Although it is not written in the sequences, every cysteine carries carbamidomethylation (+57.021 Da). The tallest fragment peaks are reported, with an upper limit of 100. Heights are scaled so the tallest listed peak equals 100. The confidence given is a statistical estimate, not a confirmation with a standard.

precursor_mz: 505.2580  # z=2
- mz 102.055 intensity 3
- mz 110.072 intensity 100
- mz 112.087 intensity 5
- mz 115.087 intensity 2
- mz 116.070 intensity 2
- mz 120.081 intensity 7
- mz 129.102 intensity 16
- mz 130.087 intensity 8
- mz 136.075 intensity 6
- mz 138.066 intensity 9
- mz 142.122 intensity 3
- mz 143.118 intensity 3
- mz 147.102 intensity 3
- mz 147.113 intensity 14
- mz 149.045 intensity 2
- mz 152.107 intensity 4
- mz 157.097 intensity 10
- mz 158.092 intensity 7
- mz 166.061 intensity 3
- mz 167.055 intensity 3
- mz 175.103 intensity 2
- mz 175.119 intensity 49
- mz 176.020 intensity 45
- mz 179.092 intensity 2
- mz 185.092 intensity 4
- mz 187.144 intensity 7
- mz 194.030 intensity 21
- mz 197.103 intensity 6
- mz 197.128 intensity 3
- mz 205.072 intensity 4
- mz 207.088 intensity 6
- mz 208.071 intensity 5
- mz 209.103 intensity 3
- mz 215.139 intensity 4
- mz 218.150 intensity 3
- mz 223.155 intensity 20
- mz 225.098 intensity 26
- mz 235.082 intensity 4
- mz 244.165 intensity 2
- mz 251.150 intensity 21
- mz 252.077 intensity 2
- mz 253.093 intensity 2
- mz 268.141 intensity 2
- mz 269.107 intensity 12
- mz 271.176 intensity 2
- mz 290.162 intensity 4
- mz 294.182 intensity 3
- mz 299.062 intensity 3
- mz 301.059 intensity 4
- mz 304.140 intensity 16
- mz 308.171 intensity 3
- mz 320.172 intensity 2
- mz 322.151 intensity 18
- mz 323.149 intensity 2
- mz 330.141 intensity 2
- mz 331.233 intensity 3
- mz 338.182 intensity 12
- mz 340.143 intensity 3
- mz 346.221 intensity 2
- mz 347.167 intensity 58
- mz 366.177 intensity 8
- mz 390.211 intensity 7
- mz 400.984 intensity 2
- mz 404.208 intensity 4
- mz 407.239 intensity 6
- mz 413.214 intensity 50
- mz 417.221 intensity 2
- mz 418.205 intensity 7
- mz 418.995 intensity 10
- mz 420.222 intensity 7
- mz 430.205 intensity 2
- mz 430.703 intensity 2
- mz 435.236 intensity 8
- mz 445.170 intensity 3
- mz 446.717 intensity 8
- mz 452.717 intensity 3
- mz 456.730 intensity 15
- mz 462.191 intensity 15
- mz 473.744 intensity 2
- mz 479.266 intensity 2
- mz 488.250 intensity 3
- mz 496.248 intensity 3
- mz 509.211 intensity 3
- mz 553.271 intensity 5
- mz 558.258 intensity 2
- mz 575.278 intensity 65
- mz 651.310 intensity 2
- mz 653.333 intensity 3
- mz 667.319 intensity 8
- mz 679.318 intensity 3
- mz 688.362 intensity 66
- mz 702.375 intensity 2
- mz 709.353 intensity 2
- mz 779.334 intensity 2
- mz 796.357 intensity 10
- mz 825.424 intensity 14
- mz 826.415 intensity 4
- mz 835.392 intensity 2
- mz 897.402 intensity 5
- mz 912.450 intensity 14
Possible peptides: {"PSHLLDGDR": 0.99}
Chemical formula: C42H68N14O15
Intensity explained: 64%
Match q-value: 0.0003
Precursor neutral mass: 1008.501 Da
Order not shown by the fragments: G7-D8
Peak assignments: 175.119 (y1 +R), 347.167 (y3 +GD), 462.191 (y4 +D), 575.278 (y5 +L), 688.362 (y6 +L), 825.424 (y7 +H), 413.214 (y7(2+)), 912.450 (y8 +S), 456.730 (y8(2+)), 185.092 (b2 +PS), 322.151 (b3 +H), 435.236 (b4 +L), 835.392 (b8), 418.205 (b8(2+)), 158.092 (y1-17), 330.141 (y3-17), 445.170 (y4-17), 404.208 (y7-18(2+)), 304.140 (b3-18), 417.221 (b4-18), 157.097 (a2), 407.239 (a4), 496.248 (precursor-18(2+)), 197.103 (int SH-28), 207.088 (int SH-18), 223.155 (int HL-28), 225.098 (int SH), 251.150 (int HL), 320.172 (int SHL-18), 338.182 (int SHL), 110.072 (imm H), 112.087 (imm R-17)

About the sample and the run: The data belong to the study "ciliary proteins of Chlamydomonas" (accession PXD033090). Organism of origin: Chlamydomonas reinhardtii. Sample details: strain: 21gr (CC-1690, mt+); genotype: wild type; material: cilia. Peptides were produced with trypsin as the protease. MS instrument: Q Exactive HF | fragmentation: HCD.